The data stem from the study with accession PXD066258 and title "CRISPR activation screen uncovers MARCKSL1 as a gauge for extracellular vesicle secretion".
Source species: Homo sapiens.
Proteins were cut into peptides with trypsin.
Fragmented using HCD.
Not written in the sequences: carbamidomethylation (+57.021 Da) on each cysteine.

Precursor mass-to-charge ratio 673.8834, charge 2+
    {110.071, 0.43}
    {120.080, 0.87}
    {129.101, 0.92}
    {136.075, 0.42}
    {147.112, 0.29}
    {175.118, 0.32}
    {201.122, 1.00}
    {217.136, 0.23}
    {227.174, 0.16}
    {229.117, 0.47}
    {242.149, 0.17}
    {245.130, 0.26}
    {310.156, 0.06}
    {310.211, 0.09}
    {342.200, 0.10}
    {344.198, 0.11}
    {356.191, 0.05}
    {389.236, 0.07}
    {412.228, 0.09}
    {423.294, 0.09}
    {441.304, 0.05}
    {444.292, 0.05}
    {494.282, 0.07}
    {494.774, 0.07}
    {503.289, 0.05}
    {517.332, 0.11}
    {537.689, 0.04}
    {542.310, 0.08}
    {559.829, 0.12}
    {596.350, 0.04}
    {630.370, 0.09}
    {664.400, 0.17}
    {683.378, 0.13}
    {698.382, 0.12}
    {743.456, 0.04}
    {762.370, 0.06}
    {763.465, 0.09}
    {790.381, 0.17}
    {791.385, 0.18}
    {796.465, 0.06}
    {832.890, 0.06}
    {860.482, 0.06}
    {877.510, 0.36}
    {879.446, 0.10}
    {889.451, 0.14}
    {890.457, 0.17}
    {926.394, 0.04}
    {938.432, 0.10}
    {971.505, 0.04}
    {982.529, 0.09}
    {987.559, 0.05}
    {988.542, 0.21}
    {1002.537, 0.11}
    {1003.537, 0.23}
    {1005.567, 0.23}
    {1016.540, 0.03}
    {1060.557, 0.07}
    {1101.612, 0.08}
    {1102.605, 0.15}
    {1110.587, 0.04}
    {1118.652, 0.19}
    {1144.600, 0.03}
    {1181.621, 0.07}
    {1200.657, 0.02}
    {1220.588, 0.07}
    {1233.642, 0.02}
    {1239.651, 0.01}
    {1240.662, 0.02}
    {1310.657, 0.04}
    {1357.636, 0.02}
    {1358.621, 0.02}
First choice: DILQNVFKLEK
Reliability: 0.99
Theoretical neutral mass: 1345.7606 Da
Error: -6.2 ppm
Share of listed intensity explained: 54%
Bond coverage: 8 of 10
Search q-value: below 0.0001
Protein match: ATP-dependent DNA helicase Q1 (RECQL, P46063)
Protein positions: 81-91
Protein's organism: Homo sapiens
Neutral mass: 1345.752 Da
Order not shown by the fragments: D1-I2, L9-E10
Peaks accounted for: 147.112 (y1) | 389.236 (y3) | 517.332 (y4) | 664.400 (y5) | 763.465 (y6) | 877.510 (y7) | 1005.567 (y8) | 503.289 (y8++) | 1118.652 (y9) | 559.829 (y9++) | 229.117 (b2) | 342.200 (b3) | 1200.657 (b10) | 129.101 (y1-H2O) | 860.482 (y7-NH3) | 987.559 (y8-H2O) | 988.542 (y8-NH3) | 494.282 (y8-H2O++) | 494.774 (y8-NH3++) | 201.122 (a2) | 227.174 (IL internal) | 242.149 (LQ internal) | 356.191 (LQN internal) | 120.080 (F immonium)